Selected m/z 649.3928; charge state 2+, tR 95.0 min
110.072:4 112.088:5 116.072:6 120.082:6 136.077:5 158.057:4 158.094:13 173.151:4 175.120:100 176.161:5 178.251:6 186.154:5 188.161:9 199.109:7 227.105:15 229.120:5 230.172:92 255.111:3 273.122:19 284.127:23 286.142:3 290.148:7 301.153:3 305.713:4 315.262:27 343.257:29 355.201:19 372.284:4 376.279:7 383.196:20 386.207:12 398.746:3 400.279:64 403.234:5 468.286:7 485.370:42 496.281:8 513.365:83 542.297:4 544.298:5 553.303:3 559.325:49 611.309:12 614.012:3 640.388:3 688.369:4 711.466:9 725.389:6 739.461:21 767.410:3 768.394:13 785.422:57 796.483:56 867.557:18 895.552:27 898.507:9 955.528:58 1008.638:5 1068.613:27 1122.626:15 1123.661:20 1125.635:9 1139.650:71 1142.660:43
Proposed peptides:
#1 (+229.16)-LGLPEGVLDR, 0.99
Chemical formula: C55[13C]4H101N14[15N]O17
Backbone bonds with an ion: 9 of 9
From protein: Endonuclease MutS2 (mutS2, B8G0M9)
Residues: 496-505
Protein's organism: Desulfitobacterium hafniense
Order taken from the database: none
Fragment ions:
110.072 4 n/a
112.088 5 Imm-R-NH3
116.072 6 n/a
120.082 6 n/a
136.077 5 n/a
158.057 4 n/a
158.094 13 y1-NH3
173.151 4 n/a
175.120 100 y1
176.161 5 n/a
178.251 6 n/a
186.154 5 n/a
188.161 9 n/a
199.109 7 int. PE-CO
227.105 15 int. PE
229.120 5 int. LD
230.172 92 cleaved tag
255.111 3 n/a
273.122 19 y2-NH3
284.127 23 int. PEG
286.142 3 int. EGV
290.148 7 y2
301.153 3 n/a
305.713 4 n/a
315.262 27 a1
343.257 29 b1
355.201 19 n/a
372.284 4 a2
376.279 7 n/a
383.196 20 int. PEGV
386.207 12 y3-NH3
398.746 3 n/a
400.279 64 b2
403.234 5 y3
468.286 7 n/a
485.370 42 a3
496.281 8 int. PEGVL
513.365 83 b3
542.297 4 y5-NH3
544.298 5 n/a
553.303 3 n/a
559.325 49 y5
611.309 12 int. PEGVLD
614.012 3 n/a
640.388 3 p-H2O++
688.369 4 y6
711.466 9 a5
725.389 6 n/a
739.461 21 b5
767.410 3 y7-H2O
768.394 13 y7-NH3
785.422 57 y7
796.483 56 b6
867.557 18 a7
895.552 27 b7
898.507 9 y8
955.528 58 y9
1008.638 5 b8
1068.613 27 n/a
1122.626 15 n/a
1123.661 20 b9
1125.635 9 n/a
1139.650 71 n/a
1142.660 43 n/a

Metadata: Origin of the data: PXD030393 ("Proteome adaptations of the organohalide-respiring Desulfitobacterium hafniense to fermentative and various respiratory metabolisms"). Sample organism: Desulfitobacterium hafniense DCB-2. Recorded for this sample: strain: DCB-2; material: cells; extract: OFF-Gel peptide fraction; fraction: 01. The proteins underwent trypsin digestion. Recorded with HCD fragmentation (instrument: Orbitrap Fusion Lumos).